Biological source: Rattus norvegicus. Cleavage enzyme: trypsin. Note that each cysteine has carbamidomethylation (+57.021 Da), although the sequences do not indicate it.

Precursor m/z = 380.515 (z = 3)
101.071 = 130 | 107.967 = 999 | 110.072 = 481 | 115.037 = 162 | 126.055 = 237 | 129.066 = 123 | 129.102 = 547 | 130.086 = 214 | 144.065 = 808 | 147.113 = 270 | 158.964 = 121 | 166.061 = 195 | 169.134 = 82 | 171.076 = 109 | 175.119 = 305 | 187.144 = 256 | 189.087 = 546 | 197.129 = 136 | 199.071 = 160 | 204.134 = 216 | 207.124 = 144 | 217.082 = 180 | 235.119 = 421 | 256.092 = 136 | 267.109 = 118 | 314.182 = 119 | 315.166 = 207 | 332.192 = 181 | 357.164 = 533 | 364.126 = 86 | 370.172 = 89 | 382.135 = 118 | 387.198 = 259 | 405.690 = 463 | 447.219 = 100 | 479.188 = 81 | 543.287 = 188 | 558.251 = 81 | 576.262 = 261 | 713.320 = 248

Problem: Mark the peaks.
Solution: 101.071 = Q immonium, 110.072 = H immonium, 129.102 = y1-H2O, 130.086 = y1-NH3, 147.113 = y1, 189.087 = a2, 199.071 = b2-H2O, 204.134 = y2, 207.124 = int PH-CO, 217.082 = b2, 235.119 = int PH, 267.109 = int HE, 314.182 = y3-H2O, 315.166 = y3-NH3, 332.192 = y3, 357.164 = y6^2, 364.126 = int HED-H2O, 382.135 = int HED, 405.690 = y7^2, 447.219 = y4, 479.188 = int PHED, 558.251 = y5-H2O, 576.262 = y5, 713.320 = y6

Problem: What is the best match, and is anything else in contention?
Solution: DTLPHEDQGK 0.99

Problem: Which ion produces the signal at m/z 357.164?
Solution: The annotation at m/z 357.164 is y6^2, which stands for the last 6 residues (HEDQGK), charge 2+.